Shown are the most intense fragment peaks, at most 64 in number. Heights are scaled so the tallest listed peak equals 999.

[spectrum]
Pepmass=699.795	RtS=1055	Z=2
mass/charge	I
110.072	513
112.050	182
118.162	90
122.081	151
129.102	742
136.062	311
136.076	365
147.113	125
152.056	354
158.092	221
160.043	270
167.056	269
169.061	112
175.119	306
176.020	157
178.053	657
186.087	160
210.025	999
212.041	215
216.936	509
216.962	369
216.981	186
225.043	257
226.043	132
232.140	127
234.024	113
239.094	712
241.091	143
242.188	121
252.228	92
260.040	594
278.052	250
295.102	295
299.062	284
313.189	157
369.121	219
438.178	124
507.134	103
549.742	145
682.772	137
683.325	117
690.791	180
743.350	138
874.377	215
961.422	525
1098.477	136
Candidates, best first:
  NADHSMNYQYR (secure)
Modified residues: none
Theoretical neutral mass: 1397.5782 Da
Share of listed intensity explained: 25%
Backbone bonds with an ion: 6 of 10
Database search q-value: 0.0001
Protein match: Interleukin enhancer-binding factor 3 (ILF3, Q12906)
Protein positions: 884-894
Species: Homo sapiens
Observed mass: 1397.575 Da
Order not shown by the fragments: N1-A2, N7-Y10
Identified fragments: 961.422 is y7 | 110.072 is immonium H | 136.076 is immonium Y | 175.119 is y1 | 158.092 is a2 | 874.377 is y6 | 690.791 is p-H2O(2+) | 186.087 is b2 | 549.742 is y8(2+) | 743.350 is y5 | 1098.477 is y8 | 438.178 is b4 | 169.061 is b2-NH3

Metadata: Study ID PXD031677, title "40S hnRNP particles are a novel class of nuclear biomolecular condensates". The sample comes from Homo sapiens. The sample was digested using trypsin.